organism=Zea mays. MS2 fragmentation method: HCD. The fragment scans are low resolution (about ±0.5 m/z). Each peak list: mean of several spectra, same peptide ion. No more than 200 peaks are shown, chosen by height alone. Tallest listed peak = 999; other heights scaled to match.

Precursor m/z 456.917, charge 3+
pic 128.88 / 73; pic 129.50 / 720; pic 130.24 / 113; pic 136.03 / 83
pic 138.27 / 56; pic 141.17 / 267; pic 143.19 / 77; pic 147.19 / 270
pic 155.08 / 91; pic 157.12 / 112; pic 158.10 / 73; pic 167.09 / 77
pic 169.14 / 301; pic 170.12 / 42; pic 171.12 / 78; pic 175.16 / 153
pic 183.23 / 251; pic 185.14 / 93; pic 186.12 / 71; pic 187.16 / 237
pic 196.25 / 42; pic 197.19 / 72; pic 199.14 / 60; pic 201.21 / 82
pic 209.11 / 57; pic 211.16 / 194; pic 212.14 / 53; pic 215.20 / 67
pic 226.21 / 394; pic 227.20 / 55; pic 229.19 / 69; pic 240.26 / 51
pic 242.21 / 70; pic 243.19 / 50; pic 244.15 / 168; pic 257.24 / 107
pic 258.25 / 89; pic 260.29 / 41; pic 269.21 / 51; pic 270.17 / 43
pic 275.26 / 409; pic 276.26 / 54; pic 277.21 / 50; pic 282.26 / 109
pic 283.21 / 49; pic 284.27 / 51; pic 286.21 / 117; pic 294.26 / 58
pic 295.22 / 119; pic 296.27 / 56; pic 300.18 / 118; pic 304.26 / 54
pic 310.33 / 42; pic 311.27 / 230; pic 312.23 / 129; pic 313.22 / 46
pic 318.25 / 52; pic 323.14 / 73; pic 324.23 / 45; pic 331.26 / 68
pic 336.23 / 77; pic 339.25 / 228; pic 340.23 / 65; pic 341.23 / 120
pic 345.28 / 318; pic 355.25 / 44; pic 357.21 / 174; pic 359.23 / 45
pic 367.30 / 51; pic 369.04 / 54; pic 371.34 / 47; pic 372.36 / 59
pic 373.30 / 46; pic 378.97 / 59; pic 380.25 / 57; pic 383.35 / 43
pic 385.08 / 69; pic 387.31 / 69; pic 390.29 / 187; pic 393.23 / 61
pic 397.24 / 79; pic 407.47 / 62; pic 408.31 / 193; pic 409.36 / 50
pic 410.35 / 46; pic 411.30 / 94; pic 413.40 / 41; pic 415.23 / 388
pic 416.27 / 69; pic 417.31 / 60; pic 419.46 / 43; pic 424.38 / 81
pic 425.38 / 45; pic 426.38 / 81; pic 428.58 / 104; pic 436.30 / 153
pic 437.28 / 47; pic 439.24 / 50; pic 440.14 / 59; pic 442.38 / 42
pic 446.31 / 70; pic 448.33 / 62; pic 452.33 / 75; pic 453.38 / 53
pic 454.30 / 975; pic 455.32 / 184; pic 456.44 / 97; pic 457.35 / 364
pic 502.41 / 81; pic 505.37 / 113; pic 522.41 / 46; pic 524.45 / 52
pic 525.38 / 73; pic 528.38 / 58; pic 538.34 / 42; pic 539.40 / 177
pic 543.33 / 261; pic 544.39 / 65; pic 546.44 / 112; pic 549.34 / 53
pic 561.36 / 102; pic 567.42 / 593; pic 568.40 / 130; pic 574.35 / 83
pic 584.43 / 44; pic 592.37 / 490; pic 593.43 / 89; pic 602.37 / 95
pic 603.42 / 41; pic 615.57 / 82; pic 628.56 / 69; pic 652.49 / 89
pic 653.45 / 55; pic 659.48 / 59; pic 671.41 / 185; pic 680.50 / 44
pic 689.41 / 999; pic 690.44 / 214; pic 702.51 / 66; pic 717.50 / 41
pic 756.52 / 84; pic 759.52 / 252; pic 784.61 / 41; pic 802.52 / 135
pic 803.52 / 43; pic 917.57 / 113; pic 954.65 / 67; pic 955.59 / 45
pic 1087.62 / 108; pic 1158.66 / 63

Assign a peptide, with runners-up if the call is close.
IPAGLDLPSDDKK (prob. 99%)

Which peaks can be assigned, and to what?
- 147.19: y1
- 183.23: a2
- 211.16: b2
- 257.24: y2-H2O
- 275.26: y2
- 282.26: b3
- 311.27: a4
- 339.25: b4
- 345.28: y6++
- 390.29: y3
- 452.33: b5
- 505.37: y4
- 567.42: b6
- 568.40: b6 isotope
- 574.35: y5-H2O
- 592.37: y5
- 593.43: y5 isotope
- 671.41: y6-H2O
- 680.50: b7
- 689.41: y6
- 690.44: y6 isotope
- 759.52: b8-H2O
- 802.52: y7
- 803.52: y7 isotope
- 917.57: y8
- 1087.62: y10
- 1158.66: y11

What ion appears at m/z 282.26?
Ion: b3. m/z: 282.26. Corresponds to the first 3 residues (IPA), charge 1+.